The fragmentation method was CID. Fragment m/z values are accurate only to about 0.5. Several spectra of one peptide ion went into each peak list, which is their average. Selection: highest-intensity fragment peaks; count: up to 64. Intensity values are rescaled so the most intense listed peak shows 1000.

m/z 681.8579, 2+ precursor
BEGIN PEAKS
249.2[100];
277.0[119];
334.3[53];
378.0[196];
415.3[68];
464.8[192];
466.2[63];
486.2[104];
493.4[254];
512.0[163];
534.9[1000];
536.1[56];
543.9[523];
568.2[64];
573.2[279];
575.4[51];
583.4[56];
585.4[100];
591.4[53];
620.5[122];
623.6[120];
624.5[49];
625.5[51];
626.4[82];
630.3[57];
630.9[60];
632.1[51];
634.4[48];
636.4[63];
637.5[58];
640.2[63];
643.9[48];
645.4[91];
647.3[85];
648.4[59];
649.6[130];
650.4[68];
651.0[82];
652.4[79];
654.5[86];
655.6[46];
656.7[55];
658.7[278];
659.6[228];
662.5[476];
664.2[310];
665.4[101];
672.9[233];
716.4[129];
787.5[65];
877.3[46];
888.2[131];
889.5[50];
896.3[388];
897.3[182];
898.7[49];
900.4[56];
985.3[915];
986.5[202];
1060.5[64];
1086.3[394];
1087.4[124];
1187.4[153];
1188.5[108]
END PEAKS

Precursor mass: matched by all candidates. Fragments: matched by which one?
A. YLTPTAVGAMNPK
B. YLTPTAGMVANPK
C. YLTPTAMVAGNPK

Which one? C, YLTPTAMVAGNPK. Matched b and y ions: 10 for A, 11 for B and 14 for C.

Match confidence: secure, 99%
Explained peaks:
m/z 415.3: y(4)
m/z 486.2: y(5)
m/z 585.4: y(6)
m/z 716.4: y(7)
m/z 888.2: y(9)
m/z 985.3: y(10)
m/z 493.4: y(10)^2
m/z 1086.3: y(11)
m/z 543.9: y(11)^2
m/z 277.0: b(2)
m/z 378.0: b(3)
m/z 647.3: b(6)
m/z 877.3: b(8)
m/z 568.2: y(6)-NH3
m/z 534.9: y(11)-H2O^2
m/z 672.9: precursor-H2O^2
m/z 1087.4: y(11) 13C